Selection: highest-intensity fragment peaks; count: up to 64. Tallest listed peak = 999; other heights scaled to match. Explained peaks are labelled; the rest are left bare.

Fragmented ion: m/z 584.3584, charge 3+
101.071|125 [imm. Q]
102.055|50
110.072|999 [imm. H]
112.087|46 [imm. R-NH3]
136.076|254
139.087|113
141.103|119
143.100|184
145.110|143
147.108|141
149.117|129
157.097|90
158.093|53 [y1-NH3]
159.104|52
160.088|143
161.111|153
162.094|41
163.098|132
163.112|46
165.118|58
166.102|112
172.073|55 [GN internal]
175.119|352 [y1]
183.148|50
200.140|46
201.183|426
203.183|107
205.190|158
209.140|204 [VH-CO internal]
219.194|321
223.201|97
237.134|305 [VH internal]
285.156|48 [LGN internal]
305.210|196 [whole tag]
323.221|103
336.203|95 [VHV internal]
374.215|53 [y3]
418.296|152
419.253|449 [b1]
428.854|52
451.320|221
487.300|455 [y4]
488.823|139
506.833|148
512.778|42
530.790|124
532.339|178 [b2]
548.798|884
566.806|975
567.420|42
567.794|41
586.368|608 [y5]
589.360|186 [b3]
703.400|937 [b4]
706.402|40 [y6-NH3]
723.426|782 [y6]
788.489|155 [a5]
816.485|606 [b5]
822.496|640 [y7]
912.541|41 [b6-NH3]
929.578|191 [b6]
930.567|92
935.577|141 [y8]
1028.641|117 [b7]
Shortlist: {"[iTRAQ8plex]-NLGNLIVHVLQAR": "99%"}
Modifications: an iTRAQ 8-plex tag on the N-terminus | Molecular formula: C71[13C]7H135N24[15N]O20 | Calculated monoisotopic mass: 1750.0520 Da | Precursor mass error: +0.8 ppm | Matched intensity: 57% | Backbone bonds with an ion: 11 of 12 | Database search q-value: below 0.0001 | Precursor neutral mass: 1750.053 Da | Residues the ladder does not order: Q11-A12

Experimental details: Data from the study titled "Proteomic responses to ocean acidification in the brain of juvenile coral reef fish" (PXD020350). Sample species: Acanthochromis polyacanthus. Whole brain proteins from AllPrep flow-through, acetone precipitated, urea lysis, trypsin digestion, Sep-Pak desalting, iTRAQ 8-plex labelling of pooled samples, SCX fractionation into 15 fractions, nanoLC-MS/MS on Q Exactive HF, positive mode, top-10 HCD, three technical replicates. The sample: material: whole brain; time: juvenile, 5 weeks old; extract: protein, tryptic peptides, SCX fractionated; mixed channels: control and elevated CO2 (short-term, long-term, inter-generational) for sensitive and tolerant parental phenotypes. The digestion used trypsin. Acquisition instrument: Q Exactive HF.